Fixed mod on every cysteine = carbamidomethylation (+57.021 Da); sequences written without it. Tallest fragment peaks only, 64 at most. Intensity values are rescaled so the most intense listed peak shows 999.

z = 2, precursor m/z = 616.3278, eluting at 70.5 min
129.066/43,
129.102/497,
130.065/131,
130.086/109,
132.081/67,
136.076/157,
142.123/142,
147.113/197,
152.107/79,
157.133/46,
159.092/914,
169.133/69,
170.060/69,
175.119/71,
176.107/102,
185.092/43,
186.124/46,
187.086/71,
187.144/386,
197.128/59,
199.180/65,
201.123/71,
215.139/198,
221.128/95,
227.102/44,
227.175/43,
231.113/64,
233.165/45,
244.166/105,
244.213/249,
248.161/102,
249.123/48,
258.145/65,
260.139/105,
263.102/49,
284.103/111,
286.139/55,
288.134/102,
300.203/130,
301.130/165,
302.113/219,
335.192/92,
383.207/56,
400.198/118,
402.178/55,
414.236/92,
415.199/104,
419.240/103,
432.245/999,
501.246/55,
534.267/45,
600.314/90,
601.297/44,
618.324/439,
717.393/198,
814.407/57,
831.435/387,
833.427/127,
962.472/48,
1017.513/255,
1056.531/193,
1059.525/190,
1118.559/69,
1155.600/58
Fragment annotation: 147.113 = y1 +K; 248.161 = y2 +T; 335.192 = y3 +S; 432.245 = y4 +P; 618.324 = y5 +W; 717.393 = y6 +V; 831.435 = y7 +N; 1017.513 = y8 +W; 1118.559 = y9 +T; 215.139 = b2 +LT; 129.102 = y1-H2O; 130.086 = y1-NH3; 414.236 = y4-H2O; 600.314 = y5-H2O; 601.297 = y5-NH3; 814.407 = y7-NH3; 197.128 = b2-H2O; 383.207 = b3-H2O; 187.144 = a2; 185.092 = int(PS); 260.139 = int(TW-CO); 286.139 = int(PST); 288.134 = int(TW); 301.130 = int(WN); 400.198 = int(WNV); 402.178 = int(TWN); 501.246 = int(TWNV); 159.092 = imm(W)
Sequence: LTWNVWPSTK (confident, 99%)
Mods: none | Molecular formula: C59H86N14O15 | Mass error: +1.1 ppm | Explained intensity: 64% | Protein match: Protein transport protein SEC23 (EHI_175480, A0A8U0WPJ2) | Location: 14-23 | Order taken from the database: none

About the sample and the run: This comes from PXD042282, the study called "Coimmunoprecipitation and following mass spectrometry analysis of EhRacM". The sample was taken from Entamoeba histolytica HM-1:IMSS. Experimental condition: strain: HM-1:IMSS; material: trophozoites; genotype: empty vector (pEhEx-HA mock); treatment: DSP crosslinking; medium: BIS medium; extract: anti-HA co-immunoprecipitation eluate. The digestion used trypsin. Spectrometer: Orbitrap Fusion Lumos.